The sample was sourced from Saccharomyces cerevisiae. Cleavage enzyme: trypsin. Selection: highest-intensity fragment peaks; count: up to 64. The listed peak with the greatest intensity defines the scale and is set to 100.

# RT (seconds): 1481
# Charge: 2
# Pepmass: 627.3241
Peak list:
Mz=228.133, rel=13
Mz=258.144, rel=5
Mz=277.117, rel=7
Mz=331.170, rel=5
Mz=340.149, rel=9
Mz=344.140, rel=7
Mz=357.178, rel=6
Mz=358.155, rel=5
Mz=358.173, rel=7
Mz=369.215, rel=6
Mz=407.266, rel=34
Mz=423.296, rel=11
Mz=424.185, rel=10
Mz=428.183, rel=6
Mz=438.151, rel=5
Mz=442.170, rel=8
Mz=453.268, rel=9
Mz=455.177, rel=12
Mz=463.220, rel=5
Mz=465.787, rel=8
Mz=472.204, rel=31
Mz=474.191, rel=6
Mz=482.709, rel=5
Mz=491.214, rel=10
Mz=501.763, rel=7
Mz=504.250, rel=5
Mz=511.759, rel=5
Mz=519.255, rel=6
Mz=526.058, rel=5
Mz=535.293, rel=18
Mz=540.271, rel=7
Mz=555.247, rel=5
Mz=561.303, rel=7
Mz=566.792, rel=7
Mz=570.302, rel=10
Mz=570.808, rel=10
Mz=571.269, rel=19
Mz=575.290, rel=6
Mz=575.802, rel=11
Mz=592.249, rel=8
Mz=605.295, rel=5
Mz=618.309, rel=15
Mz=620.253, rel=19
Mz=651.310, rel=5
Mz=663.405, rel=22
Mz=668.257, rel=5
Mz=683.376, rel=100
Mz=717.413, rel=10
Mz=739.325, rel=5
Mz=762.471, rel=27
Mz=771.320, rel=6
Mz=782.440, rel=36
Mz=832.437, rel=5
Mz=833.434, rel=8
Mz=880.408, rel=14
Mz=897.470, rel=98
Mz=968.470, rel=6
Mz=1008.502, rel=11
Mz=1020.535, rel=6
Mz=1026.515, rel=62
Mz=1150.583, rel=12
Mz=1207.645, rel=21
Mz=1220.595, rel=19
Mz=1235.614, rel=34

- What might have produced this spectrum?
  NLEDVFEFIK
ID confidence: 0.99

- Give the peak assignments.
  {"b2": 228.133, "int(FE)": 277.117, "b3-NH3": 340.149, "b3": 357.178, "y3": 407.266, "int(FEF)": 424.185, "b4-NH3": 455.177, "b4": 472.204, "int(EDVF)": 491.214, "y9-H2O++": 561.303, "y9++": 570.302, "y9++ iso1": 570.808, "b5": 571.269, "y5": 683.376, "y6": 782.440, "y7": 897.470, "y8-H2O": 1008.502, "y8": 1026.515}

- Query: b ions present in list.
  b2, b3, b4 and b5.

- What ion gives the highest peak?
  The ion y5 accounts for m/z 683.376: the last 5 residues (FEFIK), charge 1+.

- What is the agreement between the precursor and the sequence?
  The calculated value is m/z 627.3243, and the resulting error is -0.2 ppm.

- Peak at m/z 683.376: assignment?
  Peak m/z 683.376 -> y5: the last 5 residues (FEFIK), charge 1+.